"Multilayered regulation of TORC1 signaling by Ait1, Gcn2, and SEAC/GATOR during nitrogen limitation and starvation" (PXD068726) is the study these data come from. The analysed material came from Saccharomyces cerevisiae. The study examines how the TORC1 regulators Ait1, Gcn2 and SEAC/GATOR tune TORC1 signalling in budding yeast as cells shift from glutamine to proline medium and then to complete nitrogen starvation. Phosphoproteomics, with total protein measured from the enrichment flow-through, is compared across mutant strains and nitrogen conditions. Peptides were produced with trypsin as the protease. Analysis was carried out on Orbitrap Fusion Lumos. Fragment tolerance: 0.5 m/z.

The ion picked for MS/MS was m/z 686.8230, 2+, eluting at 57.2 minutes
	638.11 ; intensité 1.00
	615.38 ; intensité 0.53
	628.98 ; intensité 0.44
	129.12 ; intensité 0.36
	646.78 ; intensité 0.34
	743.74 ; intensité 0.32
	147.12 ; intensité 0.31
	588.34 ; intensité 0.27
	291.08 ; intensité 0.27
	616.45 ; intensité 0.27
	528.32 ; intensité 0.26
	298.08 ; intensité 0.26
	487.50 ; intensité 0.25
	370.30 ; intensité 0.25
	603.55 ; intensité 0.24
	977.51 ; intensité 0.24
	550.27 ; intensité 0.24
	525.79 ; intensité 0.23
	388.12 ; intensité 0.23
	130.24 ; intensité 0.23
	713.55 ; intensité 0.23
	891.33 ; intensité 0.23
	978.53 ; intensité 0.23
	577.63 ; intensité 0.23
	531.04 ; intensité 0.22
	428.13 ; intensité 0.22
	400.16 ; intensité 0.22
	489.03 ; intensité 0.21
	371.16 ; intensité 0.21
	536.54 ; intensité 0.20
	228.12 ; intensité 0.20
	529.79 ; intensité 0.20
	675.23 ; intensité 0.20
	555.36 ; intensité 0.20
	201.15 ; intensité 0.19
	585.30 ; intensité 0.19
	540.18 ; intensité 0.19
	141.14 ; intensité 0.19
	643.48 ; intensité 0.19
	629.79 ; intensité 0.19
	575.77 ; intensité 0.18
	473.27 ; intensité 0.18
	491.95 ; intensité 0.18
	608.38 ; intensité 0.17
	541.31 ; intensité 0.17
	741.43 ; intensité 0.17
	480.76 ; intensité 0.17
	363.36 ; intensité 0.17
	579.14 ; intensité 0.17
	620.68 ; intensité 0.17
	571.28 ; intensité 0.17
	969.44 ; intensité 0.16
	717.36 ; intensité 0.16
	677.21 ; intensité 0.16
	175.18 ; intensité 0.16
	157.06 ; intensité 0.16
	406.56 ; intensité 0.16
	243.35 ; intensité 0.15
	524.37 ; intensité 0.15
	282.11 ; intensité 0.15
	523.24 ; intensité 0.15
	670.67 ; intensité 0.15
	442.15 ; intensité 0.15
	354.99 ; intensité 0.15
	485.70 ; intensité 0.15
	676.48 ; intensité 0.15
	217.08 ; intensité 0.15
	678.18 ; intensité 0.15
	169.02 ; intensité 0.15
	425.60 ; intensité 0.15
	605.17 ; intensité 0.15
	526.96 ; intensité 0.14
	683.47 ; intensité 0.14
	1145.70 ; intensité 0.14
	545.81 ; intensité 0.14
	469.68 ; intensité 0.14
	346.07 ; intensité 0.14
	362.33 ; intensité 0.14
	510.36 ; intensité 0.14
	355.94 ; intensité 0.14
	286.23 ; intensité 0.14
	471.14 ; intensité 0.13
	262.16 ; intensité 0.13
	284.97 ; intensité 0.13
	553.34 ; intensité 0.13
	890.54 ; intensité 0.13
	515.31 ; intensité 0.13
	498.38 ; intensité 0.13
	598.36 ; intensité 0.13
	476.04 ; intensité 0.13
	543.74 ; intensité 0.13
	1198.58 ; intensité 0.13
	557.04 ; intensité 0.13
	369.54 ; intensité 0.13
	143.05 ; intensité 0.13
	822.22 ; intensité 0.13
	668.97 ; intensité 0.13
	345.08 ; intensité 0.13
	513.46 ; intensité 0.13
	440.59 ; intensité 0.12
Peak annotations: 129.12 is y1-H2O+ | 147.12 is y1+ | 169.02 is b2-H3PO4+ | 286.23 is y2-NH3+ | 298.08 is b3-H3PO4+ | 510.36 is y4-H2O+ | 528.32 is y4+ | 598.36 is y5-NH3+ | 615.38 is y5+ | 616.45 is y5+ isotope | 638.11 is p-H3PO4++ | 890.54 is y7+ | 977.51 is y8+
Peptide candidates: {"S[Phospho]VESFQSPQRK": "99%"}
Mass error: +9.5 ppm
From protein: Actin-regulating kinase PRK1 (PRK1, P40494)
Protein positions: 428-438
Taxon: Saccharomyces cerevisiae
Neutral mass: 1371.631 Da